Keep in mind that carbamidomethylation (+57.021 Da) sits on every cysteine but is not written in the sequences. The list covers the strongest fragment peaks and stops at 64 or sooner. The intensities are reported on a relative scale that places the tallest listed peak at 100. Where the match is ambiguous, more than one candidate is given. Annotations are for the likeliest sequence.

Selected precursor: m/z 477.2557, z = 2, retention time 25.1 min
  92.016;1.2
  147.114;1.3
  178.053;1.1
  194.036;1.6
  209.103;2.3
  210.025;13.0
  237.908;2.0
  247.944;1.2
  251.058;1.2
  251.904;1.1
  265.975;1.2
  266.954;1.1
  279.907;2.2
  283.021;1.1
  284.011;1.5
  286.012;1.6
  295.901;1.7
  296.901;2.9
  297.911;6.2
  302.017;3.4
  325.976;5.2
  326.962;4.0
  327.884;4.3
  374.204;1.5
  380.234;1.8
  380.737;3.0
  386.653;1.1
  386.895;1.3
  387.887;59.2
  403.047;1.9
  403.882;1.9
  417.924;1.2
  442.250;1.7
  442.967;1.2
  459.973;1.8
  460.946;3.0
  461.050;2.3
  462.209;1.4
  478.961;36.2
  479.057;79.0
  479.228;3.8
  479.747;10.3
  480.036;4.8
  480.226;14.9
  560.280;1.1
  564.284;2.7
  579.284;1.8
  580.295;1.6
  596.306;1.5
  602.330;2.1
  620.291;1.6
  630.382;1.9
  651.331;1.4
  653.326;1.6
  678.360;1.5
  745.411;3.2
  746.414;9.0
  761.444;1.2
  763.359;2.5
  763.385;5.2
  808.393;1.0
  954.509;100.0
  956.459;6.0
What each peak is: 147.114 (y1 +K); 630.382 (y6); 745.411 (y7 +D); 209.103 (b2 +AH); 480.226 (b5 +DGV); 579.284 (b6 +V); 678.360 (b7 +V); 462.209 (b5-H2O)
Candidate: AHDGVVVEK
Confidence: 0.90
PTMs: none
Error: -1.0 ppm
Bonds covered: 6 of 8
Order taken from the database: A1-H2, G4-V5

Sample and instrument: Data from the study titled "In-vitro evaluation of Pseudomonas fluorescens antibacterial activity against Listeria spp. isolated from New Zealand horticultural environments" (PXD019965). The specimen is from Pseudomonas fluorescens. Recorded for this sample: material: cells; medium: BHI broth; time: 24 h growth; extract: whole-cell lysate, tryptic digest. Peptides were produced with trypsin as the protease. Data were collected on TripleTOF 6600.